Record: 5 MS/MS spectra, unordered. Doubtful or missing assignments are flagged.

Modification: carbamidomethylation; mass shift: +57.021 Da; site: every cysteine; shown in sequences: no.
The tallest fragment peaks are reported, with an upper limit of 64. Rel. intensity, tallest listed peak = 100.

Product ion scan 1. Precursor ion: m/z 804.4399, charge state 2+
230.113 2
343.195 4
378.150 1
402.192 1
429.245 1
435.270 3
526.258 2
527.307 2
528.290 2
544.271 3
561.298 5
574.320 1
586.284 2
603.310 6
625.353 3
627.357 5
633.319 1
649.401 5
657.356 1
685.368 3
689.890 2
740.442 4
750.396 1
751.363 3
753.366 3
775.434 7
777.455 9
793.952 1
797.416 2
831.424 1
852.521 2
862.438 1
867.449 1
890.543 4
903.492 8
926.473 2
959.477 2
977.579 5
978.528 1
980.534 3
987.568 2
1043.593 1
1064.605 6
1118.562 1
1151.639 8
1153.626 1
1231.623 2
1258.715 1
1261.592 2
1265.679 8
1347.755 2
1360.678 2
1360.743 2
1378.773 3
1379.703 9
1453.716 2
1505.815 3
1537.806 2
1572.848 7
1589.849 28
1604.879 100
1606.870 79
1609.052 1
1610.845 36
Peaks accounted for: 777.455: y5; 1151.639: y9; 1265.679: y10; 1064.605: y8; 977.579: y7; 649.401: y4; 343.195: b3; 890.543: y6; 435.270: y3; 544.271: b5; 1378.773: y11; 1360.743: y11-H2O; 526.258: b5-H2O; 689.890: y11^2; 959.477: b9; 230.113: b2; 831.424: b8
Peptide call: TQLNSSSLQK(+86.04)LFR (probable, 90%)
Formula: C70H118N20O23
Error: -1.6 ppm
Observed mass: 1606.865 Da

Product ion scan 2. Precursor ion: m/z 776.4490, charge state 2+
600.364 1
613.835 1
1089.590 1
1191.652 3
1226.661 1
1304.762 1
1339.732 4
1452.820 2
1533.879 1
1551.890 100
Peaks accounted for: 1551.890: precursor; 1339.732: y10; 1191.652: b9; 1452.820: y11; 600.364: b5; 1226.661: y9; 1089.590: y8; 1304.762: b10; 613.835: y9^2
Peptide call: VILHHK(+86.04)VYDLTK (uncertain, 40%); anything else (uncertain, 60%)
Observed mass: 1550.883 Da

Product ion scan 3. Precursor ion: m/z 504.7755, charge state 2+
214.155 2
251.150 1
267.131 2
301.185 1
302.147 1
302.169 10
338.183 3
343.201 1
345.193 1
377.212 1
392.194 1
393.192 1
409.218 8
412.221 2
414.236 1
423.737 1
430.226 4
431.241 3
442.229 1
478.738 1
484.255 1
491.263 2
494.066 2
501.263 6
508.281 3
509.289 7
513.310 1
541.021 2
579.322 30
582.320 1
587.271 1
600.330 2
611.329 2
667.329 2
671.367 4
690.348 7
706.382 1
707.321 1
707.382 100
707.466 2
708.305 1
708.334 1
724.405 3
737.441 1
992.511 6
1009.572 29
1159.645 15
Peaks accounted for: 707.382: y6; 579.322: y5; 302.169: b2; 409.218: y3; 690.348: y6-NH3; 501.263: b4; 671.367: b6; 430.226: b3; 338.183: y2; 508.281: y4; 491.263: y4-NH3; 600.330: b5; 412.221: b3-H2O; 582.320: b5-H2O; 392.194: y3-NH3
Peptide call: SK(+86.04)QAVAYR (probable, 90%)
Formula: C44H73N13O14
Error: -3.5 ppm
Observed mass: 1007.536 Da

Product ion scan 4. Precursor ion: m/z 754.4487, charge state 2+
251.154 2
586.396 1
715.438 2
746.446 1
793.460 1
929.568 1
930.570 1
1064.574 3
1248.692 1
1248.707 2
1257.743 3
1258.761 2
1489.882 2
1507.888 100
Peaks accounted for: 1507.888: precursor; 1257.743: y11; 1064.574: b9; 251.154: b2; 715.438: y7; 793.460: b6; 1248.692: b11; 586.396: y6; 930.570: y8 iso1; 929.568: y8
Peptide call: HLSQIK(+86.04)EAALALK (uncertain, 40%); anything else (uncertain, 60%)
Observed mass: 1506.883 Da

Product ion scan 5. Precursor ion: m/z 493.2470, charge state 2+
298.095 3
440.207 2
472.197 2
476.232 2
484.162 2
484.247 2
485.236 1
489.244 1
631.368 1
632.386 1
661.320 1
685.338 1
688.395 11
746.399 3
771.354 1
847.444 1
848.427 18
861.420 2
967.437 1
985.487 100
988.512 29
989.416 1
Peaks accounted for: 985.487: precursor; 848.427: y6; 688.395: y5; 298.095: b2; 484.162: b4; 484.247: precursor-H2O^2; 631.368: y4
Peptide call: HCGELK(+86.04)R (probable, 85%); anything else (outside chance, 15%)
Formula: C40H68N14O13S
Error: -1.7 ppm
Observed mass: 984.479 Da

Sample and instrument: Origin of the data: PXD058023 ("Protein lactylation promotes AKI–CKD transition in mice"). Material from Mus musculus was analysed. Protein cleavage by trypsin. Acquisition instrument: timsTOF Pro. Fragments with a clear isotope pattern were recalculated as singly charged ions.